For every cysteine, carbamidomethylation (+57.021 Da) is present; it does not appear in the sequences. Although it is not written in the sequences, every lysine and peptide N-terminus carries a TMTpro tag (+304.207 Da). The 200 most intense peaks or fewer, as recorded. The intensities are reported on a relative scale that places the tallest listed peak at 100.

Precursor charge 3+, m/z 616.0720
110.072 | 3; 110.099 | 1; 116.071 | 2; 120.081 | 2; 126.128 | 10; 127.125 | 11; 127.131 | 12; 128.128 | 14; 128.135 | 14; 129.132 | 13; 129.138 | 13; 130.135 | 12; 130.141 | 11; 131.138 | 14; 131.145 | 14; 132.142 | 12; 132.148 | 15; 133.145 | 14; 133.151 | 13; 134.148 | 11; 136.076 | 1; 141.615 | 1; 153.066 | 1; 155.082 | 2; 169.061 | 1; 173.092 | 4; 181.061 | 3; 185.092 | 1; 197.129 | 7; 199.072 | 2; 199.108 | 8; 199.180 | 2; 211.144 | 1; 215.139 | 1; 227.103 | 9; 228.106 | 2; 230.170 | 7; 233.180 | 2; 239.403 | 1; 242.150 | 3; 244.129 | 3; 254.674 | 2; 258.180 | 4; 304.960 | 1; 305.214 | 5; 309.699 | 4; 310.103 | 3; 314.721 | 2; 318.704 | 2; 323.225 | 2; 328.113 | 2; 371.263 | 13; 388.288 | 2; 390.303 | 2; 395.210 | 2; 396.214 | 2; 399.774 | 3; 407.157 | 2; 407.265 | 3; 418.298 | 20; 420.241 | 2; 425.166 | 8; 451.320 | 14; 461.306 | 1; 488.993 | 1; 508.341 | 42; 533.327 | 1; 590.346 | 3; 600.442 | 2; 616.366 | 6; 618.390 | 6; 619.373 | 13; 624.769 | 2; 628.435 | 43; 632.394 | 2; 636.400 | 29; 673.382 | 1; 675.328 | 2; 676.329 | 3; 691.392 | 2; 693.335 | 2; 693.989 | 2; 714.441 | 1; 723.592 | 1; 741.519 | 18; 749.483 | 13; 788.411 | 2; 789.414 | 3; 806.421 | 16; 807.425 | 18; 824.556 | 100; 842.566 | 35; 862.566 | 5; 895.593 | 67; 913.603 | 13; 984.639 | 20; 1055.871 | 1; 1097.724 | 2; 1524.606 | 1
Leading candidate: LPLITAALIQGK
Reliability: near certain, 99%
Formula: C74[13C]14H154N16[15N]4O21 | Explained intensity: 79% | Cleavages seen: 10 of 11 | Protein match: Ethylmalonyl-CoA decarboxylase (ECHDC1, A0A9F5J073) | Taxon: Python bivittatus | Neutral mass: 1845.194 Da | Order not shown by the fragments: P2-L3
Ion assignments: 824.56 -> b5-H2O, 895.59 -> b6-H2O, 628.44 -> b3, 508.34 -> y2, 842.57 -> b5, 636.40 -> y3, 984.64 -> b7, 418.30 -> b1, 741.52 -> b4, 132.15 -> tag reporter, 128.13 -> tag reporter, 131.14 -> tag reporter, 133.15 -> tag reporter, 131.15 -> tag reporter, 128.14 -> tag reporter, 451.32 -> y1, 913.60 -> b6, 749.48 -> y4, 619.37 -> y3-NH3, 129.14 -> tag reporter, 129.13 -> tag reporter, 133.15 -> tag reporter, 127.13 -> tag reporter, 130.14 -> tag reporter, 132.14 -> tag reporter, 127.13 -> tag reporter, 134.15 -> tag reporter, 130.14 -> tag reporter, 126.13 -> tag reporter, 197.13 -> internal IT-H2O, 618.39 -> y3-H2O, 305.21 -> cleaved tag, 862.57 -> y5, 173.09 -> internal TA, 244.13 -> internal TAA, 242.15 -> internal IQ, 318.70 -> y3++, 390.30 -> a1, 254.67 -> y2++, 155.08 -> internal TA-H2O, 600.44 -> a3, 1097.72 -> b8, 215.14 -> internal IT, 211.14 -> internal PL

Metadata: The sample derives from Python bivittatus. Recorded for this sample: material: heart ventricle tissue; mixed: pooled feeding timepoints (TMT multiplex). The digesting enzyme was trypsin. For these measurements the instrument was Q Exactive HF-X. These are deconvoluted peaks, so an ion of higher charge, the precursor included, can appear at its 1+ m/z.